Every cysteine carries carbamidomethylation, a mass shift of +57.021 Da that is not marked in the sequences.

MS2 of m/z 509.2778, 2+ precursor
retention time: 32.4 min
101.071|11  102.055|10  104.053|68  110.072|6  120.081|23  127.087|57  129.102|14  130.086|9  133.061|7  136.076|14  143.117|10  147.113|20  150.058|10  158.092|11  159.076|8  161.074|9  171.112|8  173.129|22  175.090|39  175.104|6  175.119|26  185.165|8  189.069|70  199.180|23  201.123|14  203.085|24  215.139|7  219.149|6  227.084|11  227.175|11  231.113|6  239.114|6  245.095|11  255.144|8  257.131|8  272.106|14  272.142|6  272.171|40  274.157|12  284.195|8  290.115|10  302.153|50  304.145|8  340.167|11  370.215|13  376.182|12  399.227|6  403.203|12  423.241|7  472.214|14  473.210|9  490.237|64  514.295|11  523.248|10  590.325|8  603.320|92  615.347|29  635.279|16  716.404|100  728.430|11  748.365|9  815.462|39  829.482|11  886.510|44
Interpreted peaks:
mz,ion
175.119,y1 +R
403.203,y3 +NN
490.237,y4 +S
603.320,y5 +L
716.404,y6 +L
829.482,y7 +I
886.510,y8 +G
189.069,b2 +MG
302.153,b3 +I
615.347,b6 +LLS
158.092,y1-NH3
473.210,y4-NH3
161.074,a2
274.157,a3
143.117,GI-CO internal
171.112,GI internal
173.129,LS-CO internal
199.180,IL-CO internal
201.123,LS internal
227.175,IL internal
284.195,GIL internal
104.053,imm M
Matches: {"MGILLSNNR": 0.99}
PTMs: none; Chemical formula: C42H76N14O13S; Precursor error: -2.6 ppm; Bonds covered: 7 of 8; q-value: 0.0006; Stretches of unproven order: none

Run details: The enzyme used for digestion was trypsin. Acquired on Q Exactive HF with HCD.